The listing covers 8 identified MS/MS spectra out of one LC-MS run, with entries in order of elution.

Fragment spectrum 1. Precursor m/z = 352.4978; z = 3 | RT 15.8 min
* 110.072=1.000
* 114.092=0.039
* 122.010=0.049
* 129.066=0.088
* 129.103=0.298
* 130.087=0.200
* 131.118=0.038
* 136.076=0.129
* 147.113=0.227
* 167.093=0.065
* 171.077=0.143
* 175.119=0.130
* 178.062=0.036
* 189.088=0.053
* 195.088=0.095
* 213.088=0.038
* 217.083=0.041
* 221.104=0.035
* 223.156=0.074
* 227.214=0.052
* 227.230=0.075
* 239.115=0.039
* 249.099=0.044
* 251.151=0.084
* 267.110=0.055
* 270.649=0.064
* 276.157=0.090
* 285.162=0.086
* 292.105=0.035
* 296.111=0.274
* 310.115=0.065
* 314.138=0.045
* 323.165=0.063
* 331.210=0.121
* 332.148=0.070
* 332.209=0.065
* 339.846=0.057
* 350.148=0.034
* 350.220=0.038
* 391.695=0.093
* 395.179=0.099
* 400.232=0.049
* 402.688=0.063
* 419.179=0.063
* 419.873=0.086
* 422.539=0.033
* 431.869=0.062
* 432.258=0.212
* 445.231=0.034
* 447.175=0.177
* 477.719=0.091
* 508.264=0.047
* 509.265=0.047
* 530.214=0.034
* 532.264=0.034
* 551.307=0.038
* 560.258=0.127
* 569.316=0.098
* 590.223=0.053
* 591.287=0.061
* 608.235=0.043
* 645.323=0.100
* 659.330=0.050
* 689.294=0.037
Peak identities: 110.072: imm H; 129.103: y1-H2O; 296.111: y2; 147.113: y1; 130.087: y1-NH3; 447.175: DGHH internal; 645.323: y5; 395.179: y3; 391.695: y6++; 477.719: y8++; 332.148: GHH internal; 310.115: DGH internal; 323.165: y5++; 189.088: a2; 508.264: y4; 217.083: b2; 350.220: HIV internal; 530.214: b5-H2O; 445.231: GHHI internal
Peptide: TDGHHIVC[+45.9877]K
Confidence in the match: highly likely, 90%

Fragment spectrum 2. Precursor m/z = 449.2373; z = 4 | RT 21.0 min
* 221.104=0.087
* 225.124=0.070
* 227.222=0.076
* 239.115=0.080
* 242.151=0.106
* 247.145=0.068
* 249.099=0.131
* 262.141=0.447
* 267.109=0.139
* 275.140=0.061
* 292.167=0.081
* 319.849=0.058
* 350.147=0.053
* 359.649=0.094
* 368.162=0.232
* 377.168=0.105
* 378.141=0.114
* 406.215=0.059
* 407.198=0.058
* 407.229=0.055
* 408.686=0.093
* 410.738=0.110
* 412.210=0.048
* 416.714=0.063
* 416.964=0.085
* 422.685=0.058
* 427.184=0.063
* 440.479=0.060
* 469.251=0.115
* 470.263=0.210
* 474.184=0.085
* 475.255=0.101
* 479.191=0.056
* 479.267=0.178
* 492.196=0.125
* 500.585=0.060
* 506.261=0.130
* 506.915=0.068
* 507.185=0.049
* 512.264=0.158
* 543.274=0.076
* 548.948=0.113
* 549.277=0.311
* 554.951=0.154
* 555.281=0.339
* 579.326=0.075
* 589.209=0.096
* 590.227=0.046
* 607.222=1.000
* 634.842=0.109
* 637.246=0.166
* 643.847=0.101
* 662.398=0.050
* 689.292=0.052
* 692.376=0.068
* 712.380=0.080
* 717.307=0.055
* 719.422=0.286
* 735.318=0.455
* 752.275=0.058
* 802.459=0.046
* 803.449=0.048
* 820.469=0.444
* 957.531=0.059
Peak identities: 820.469: y7; 719.422: y6; 470.263: y8-H2O++; 479.267: y8++; 410.738: y7++; 634.842: y11-H2O++; 242.151: b2; 475.255: y12+++; 643.847: y11++; 292.167: y2-H2O; 712.380: y12++; 579.326: y10++; 225.124: b2-NH3; 957.531: y8; 319.849: y8+++; 407.229: y3; 662.398: y5; 803.449: y7-NH3; 802.459: y7-H2O
Peptide: LQEHETVHTGVRPYK
Confidence in the match: almost certain, 99%
Mods: none
Explained intensity: 27%
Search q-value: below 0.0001
Order not fixed by the main ion series: L1-Q2, T6-V7, V11-R12, P13-K15

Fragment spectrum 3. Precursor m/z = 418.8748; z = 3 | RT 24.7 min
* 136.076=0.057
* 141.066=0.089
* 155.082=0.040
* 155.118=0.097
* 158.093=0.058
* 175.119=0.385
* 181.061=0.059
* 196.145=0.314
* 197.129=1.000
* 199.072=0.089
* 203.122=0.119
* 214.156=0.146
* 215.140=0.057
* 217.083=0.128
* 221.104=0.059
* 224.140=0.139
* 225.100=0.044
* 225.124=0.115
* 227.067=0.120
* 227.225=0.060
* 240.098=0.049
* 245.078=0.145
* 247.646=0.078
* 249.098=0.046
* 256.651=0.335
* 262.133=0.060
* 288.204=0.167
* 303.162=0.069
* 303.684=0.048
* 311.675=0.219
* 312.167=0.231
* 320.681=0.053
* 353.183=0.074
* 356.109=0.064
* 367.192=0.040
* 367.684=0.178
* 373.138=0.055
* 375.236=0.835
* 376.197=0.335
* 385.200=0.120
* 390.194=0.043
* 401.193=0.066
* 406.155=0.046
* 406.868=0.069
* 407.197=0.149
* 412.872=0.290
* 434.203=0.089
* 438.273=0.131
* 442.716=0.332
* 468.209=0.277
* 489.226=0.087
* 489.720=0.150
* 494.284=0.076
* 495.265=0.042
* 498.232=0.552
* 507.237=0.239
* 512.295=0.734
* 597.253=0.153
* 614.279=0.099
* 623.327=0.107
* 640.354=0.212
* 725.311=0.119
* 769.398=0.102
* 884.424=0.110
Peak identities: 375.236: y3; 512.295: y4; 498.232: y8-H2O++; 175.119: y1; 376.197: y6-H2O++; 256.651: y4++; 442.716: y7++; 412.872: precursor-H2O+++; 468.209: b4-H2O; 507.237: y8++; 312.167: y5-NH3++; 311.675: y5-H2O++; 640.354: y5; 288.204: y2; 597.253: b5-H2O; 214.156: a2; 245.078: ED internal; 224.140: b2-H2O; 217.083: ED-CO internal; 385.200: y6++; 227.067: ED-H2O internal; 725.311: b6-H2O; 225.124: b2-NH3; 884.424: y7; 623.327: y5-NH3; 769.398: y6; 434.203: y7-NH3++; 247.646: y4-H2O++; 494.284: y4-H2O; 353.183: b3-H2O; 158.093: y1-NH3; 373.138: DEQ internal; 320.681: y5++; 225.100: HS internal; 495.265: y4-NH3
Peptide: QLEDEQHSLR
Confidence in the match: almost certain, 99%
Mods: none
Explained intensity: 68%
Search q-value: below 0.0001
Order not fixed by the main ion series: Q1-L2

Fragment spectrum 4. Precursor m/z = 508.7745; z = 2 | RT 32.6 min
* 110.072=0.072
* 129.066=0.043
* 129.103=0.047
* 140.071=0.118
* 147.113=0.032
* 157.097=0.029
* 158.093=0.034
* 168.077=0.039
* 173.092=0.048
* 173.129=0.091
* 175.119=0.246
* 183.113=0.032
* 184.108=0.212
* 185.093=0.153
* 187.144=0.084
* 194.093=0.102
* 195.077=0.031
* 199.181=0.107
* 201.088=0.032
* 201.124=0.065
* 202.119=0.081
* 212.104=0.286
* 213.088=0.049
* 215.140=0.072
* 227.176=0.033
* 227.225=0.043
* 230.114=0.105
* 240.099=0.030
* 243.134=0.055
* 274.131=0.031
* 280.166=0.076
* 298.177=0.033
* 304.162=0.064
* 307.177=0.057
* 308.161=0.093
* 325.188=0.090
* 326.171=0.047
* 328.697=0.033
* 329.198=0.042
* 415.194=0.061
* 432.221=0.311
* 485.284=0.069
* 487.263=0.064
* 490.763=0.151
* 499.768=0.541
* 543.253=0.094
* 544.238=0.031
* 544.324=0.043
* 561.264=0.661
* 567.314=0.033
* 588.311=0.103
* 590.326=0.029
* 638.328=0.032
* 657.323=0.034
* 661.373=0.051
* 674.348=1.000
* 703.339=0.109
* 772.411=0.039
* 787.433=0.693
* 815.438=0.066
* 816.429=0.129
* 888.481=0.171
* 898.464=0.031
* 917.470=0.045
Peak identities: 674.348: y5; 787.433: y6; 561.264: y4; 499.768: precursor-H2O++; 432.221: y3; 212.104: b2-H2O; 175.119: y1; 888.481: y7; 199.181: IL-CO internal; 230.114: b2; 543.253: y4-H2O; 325.188: b3-H2O; 187.144: TI-CO internal; 202.119: a2; 215.140: TI internal; 304.162: y2; 415.194: y3-NH3; 243.134: LE internal; 213.088: b2-NH3; 326.171: b3-NH3; 158.093: y1-NH3; 657.323: y5-NH3; 227.176: IL internal; 567.314: b5-H2O; 544.238: y4-NH3
Peptide: QTILEQER
Confidence in the match: almost certain, 99%
Mods: none
Explained intensity: 66%
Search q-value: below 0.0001
Order not fixed by the main ion series: none

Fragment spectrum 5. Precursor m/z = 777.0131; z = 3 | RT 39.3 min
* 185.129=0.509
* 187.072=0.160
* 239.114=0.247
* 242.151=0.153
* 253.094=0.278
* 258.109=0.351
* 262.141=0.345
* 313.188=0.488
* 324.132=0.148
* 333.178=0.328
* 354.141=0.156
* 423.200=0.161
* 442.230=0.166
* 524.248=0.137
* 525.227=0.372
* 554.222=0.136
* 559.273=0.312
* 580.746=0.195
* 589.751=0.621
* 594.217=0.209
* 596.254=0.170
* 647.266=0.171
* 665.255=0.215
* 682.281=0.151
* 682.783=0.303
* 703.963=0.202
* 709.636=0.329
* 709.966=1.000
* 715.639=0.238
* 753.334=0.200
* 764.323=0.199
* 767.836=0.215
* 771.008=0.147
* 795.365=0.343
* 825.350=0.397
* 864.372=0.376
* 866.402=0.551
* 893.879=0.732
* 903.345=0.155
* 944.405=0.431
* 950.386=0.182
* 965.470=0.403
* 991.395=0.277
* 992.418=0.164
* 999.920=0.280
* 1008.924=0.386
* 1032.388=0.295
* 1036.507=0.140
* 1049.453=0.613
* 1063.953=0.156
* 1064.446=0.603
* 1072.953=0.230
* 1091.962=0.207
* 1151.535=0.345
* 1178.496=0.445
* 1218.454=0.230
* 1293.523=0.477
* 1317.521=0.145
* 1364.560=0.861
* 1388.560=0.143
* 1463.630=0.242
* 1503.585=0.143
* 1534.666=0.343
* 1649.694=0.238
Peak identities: 1364.560: y12; 893.879: y16++; 589.751: y10++; 1049.453: y9; 1064.446: y19-NH3++; 866.402: b8; 185.129: b2; 313.188: b3; 1293.523: y11; 1178.496: y10; 944.405: y17++; 965.470: b9; 825.350: y15++; 1008.924: y18++; 864.372: y7; 525.227: y9++; 258.109: QE internal; 262.141: y2; 1151.535: b11; 795.365: b7; 1534.666: y14; 333.178: y3; 559.273: y5; 682.783: y12++; 999.920: y18-H2O++; 253.094: HD internal; 239.114: TH internal; 1463.630: y13; 1649.694: y15; 715.639: y19+++; 1072.953: y19++; 767.836: y14++; 1091.962: b20++; 753.334: y20+++; 580.746: y10-H2O++; 647.266: y11++; 442.230: b4; 423.200: HDAV internal; 187.072: DA internal; 1063.953: y19-H2O++; 354.141: THD internal; 242.151: IQ internal; 324.132: HDA internal; 771.008: precursor-H2O+++; 1036.507: b10
Peptide: AIQETHDAVADEGQC[+45.9877]RPEADK
Confidence in the match: highly likely, 90%

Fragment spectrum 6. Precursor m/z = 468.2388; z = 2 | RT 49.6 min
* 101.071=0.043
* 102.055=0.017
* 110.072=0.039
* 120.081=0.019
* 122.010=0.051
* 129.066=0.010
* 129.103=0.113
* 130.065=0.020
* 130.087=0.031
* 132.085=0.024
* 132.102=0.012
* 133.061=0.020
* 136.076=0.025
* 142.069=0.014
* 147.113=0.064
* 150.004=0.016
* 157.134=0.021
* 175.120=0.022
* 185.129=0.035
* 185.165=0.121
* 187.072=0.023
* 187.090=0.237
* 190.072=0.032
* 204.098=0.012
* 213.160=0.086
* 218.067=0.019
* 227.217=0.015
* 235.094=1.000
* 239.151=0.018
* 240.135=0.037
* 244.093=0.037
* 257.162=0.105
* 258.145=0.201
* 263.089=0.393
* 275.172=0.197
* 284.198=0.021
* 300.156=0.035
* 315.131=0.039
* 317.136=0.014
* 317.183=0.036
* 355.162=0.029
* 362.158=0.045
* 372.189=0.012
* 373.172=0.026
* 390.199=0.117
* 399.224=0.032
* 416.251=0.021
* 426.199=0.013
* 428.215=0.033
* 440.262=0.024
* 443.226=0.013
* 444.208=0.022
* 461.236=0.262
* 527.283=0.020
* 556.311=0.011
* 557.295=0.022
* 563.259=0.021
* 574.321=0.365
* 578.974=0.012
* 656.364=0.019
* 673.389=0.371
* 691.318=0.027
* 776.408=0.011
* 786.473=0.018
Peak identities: 235.094: a2; 263.089: b2; 673.389: y6; 574.321: y5; 461.236: y4; 258.145: y2-NH3; 275.172: y2; 185.165: LV-CO internal; 390.199: y3; 129.103: y1-H2O; 257.162: y2-H2O; 213.160: LV internal; 147.113: y1; 122.010: a1; 362.158: b3; 101.071: imm Q; 315.131: ADQ internal; 244.093: DQ internal; 300.156: LAD internal; 185.129: LA internal; 428.215: LADQ internal; 399.224: VLAD internal; 130.087: y1-NH3; 373.172: y3-NH3; 187.072: AD internal; 557.295: y5-NH3; 444.208: y4-NH3; 157.134: LA-CO internal; 284.198: VLA internal; 656.364: y6-NH3; 786.473: y7; 443.226: y4-H2O; 372.189: y3-H2O; 556.311: y5-H2O
Peptide: C[+45.9877]LVLADQK
Confidence in the match: highly likely, 90%

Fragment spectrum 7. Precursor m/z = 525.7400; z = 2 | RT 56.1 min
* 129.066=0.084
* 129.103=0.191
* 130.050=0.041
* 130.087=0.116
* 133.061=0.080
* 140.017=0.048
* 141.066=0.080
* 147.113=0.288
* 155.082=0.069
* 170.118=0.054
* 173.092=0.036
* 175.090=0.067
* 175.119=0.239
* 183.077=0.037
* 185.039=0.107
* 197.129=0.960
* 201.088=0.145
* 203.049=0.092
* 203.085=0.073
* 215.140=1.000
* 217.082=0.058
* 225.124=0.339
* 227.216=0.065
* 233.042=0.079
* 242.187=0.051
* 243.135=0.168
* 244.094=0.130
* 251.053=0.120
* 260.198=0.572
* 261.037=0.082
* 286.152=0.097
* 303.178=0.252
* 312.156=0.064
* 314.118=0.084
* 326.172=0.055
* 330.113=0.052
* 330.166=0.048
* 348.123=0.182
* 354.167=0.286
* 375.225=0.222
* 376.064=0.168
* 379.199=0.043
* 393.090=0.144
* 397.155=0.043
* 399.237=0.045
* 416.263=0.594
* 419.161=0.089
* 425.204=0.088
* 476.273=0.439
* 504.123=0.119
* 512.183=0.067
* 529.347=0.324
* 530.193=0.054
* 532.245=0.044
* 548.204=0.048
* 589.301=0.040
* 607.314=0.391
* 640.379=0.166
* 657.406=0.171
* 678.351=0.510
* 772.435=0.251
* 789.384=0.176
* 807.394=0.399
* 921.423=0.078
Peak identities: 416.263: y3; 529.347: y4; 303.178: y2; 772.435: y6; 175.119: y1; 657.406: y5; 376.064: b3-H2O; 640.379: y5-NH3; 393.090: C[+45.9877]DQ internal; 251.053: a2; 504.123: b4-H2O; 286.152: y2-NH3; 261.037: b2-H2O; 921.423: y7; 399.237: y3-NH3
Peptide: EC[+45.9877]DQILQR
Confidence in the match: highly likely, 90%
Another precursor seems to contribute: ELEAMTDLK/2 at m/z 525.26, with 147.113: y1; 243.135: b2; 260.198: y2; 375.225: y3; 476.273: y4; 607.314: y5; 678.351: y6; 807.394: y7

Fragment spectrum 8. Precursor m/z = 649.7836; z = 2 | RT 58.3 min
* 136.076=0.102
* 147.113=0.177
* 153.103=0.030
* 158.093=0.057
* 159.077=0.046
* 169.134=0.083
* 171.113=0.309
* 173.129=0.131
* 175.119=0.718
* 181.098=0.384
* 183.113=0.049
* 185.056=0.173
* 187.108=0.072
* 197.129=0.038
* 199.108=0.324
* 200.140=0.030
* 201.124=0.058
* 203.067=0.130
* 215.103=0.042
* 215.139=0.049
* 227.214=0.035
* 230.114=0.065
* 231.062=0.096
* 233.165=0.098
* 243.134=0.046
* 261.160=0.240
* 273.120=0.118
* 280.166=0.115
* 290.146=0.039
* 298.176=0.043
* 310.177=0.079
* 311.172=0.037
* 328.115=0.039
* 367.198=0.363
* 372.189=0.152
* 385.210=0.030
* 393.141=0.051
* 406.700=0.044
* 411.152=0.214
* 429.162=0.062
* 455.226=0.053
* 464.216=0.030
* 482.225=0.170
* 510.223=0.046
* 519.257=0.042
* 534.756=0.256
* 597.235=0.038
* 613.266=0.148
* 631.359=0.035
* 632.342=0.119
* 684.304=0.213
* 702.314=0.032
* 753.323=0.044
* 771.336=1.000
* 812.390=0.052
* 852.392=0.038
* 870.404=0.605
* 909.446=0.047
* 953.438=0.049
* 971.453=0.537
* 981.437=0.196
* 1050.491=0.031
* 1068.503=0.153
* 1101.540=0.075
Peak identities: 771.336: y7; 870.404: y8; 971.453: y9; 181.098: PT-H2O internal; 367.198: y3; 199.108: PT internal; 171.113: PT-CO internal; 534.756: y10++; 411.152: b4-H2O; 684.304: y6; 147.113: y1; 482.225: y4; 1068.503: y10; 613.266: y5; 173.129: TV-CO internal; 203.067: a2; 280.166: PTV-H2O internal; 136.076: imm Y; 231.062: b2; 310.177: y2; 187.108: VS internal; 429.162: b4; 201.124: TV internal; 183.113: TV-H2O internal; 953.438: y9-H2O; 510.223: b5-H2O; 159.077: SA internal; 753.323: y7-H2O; 298.176: PTV internal; 328.115: b3; 852.392: y8-H2O; 1050.491: y10-H2O; 385.210: PTVS internal; 464.216: y4-H2O
Peptide: DDPTVSAMDGYK
Confidence in the match: almost certain, 99%
Mods: none
Explained intensity: 68%
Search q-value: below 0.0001
Order not fixed by the main ion series: none

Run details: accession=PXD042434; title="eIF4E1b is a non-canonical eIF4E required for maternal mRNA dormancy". The sample was sourced from Danio rerio. Anti-GFP agarose immunoprecipitation from oocyte or embryo lysates, on-bead tryptic digestion; nanoLC (PepMap C18, 120 min gradient) on Orbitrap Exploris 480 or Orbitrap Eclipse with FAIMS, data-dependent acquisition. The proteins underwent trypsin digestion. The method of fragmentation was HCD.